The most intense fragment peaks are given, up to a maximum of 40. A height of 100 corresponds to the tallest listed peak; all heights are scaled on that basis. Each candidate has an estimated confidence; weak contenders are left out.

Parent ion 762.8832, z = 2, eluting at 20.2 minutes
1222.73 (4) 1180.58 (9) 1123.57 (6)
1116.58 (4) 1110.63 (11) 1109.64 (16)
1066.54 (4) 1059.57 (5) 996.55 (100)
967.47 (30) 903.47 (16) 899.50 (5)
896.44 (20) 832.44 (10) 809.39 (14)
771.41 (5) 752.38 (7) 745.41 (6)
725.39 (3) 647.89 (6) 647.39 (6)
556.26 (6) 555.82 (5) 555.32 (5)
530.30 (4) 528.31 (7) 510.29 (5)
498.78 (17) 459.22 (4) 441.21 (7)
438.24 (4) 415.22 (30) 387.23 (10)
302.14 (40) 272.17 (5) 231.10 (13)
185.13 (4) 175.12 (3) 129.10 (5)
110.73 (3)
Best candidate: VGSTGGVASGPVSFM(+15.99)R
Chance of being right: 99%
Modifications: oxidation on M15 | Elemental formula: C64H105N19O22S | Precursor error: +7.6 ppm | Bond coverage: 9 of 15 | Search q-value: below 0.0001 | Measured neutral mass: 1523.752 Da | Stretches of unproven order: V1-T4, P11-V12, S13-M15
Annotated peaks: 129.10 a2+, 175.12 y1+, 441.21 b6-H2O+, 459.22 b6+, 556.26 y4+, 745.41 y7-CH4SO+, 752.38 y6+, 809.39 y7+, 832.44 y8-CH4SO+, 896.44 y8+, 903.47 y9-CH4SO+, 967.47 y9+, 1059.57 y11-CH4SO+, 1066.54 y10+, 1116.58 y12-CH4SO+, 1123.57 y11+, 1180.58 y12+
Probably mixed in: TEALLPKEEQIPR, charge 2, m/z 762.43; its peaks: 231.10 b2+, 272.17 y2+, 302.14 b3+, 415.22 b4+, 528.31 b5+, 771.41 y6+, 899.50 y7+, 996.55 y8+, 1109.64 y9+, 1222.73 y10+

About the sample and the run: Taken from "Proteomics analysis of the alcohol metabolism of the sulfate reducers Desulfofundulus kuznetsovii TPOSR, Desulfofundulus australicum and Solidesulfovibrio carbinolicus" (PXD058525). Digestion: trypsin. Instrument used: Orbitrap Exploris 480. Fragmentation used: HCD.